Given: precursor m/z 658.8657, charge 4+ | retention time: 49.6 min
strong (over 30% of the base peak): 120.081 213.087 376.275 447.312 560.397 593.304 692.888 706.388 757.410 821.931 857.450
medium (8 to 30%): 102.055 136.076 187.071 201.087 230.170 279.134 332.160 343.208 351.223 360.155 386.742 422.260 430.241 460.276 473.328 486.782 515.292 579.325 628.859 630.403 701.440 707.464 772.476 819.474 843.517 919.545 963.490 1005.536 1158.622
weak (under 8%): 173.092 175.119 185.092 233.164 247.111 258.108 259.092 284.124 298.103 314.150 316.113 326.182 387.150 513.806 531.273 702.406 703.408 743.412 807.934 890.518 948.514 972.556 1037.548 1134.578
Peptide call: (+229.16)-K(+229.16)YEFMVGAEEAPDFLAK(+229.16) (secure)
Precursor error: +4.2 ppm | Explained intensity: 59% | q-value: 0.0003 | From protein: GAK system XXXCH domain-containing protein (DQK91_12515, A0A6P1ZH89)
Peak labels:
- y1, 376.275
- y2, 447.312
- y3, 560.397
- y4, 707.464
- y6, 919.545
- y6(2+), 460.276
- b4(2+), 513.806
- b5(2+), 579.325
- b6(2+), 628.859
- b8(2+), 692.888
- b9(2+), 757.410
- b10(2+), 821.931
- b11(2+), 857.450
- b13(2+), 963.490
- internal AE-CO, 173.092
- internal PD-CO, 185.092
- internal AE, 201.087
- internal PD, 213.087
- internal GAE, 258.108
- internal EE, 259.092
- internal APD, 284.124
- internal PDF, 360.155
- internal GAEE, 387.150
- immonium E, 102.055
- immonium F, 120.081
- immonium Y, 136.076
- whole tag, 230.170
Further peaks fit a co-eluting peptide: (+229.16)-ISSLAAAEGELLYSPAR/3 at m/z 659.70, with y1 175.119, y3 343.208, y4 430.241, y5 593.304, b4 630.403, b5 701.440, y6 706.388, b6 772.476, y7 819.474, b7 843.517, y8 948.514, b8 972.556, y9 1005.536, y10 1134.578, b10 1158.622

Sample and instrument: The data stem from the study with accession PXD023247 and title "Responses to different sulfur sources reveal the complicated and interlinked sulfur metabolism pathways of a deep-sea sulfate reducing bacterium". The sample was sourced from Oceanidesulfovibrio marinus. Conditions of this sample: run type: fraction series; strain: CS1; material: cells. enzyme=trypsin. Recorded with HCD fragmentation (instrument: Q Exactive Plus).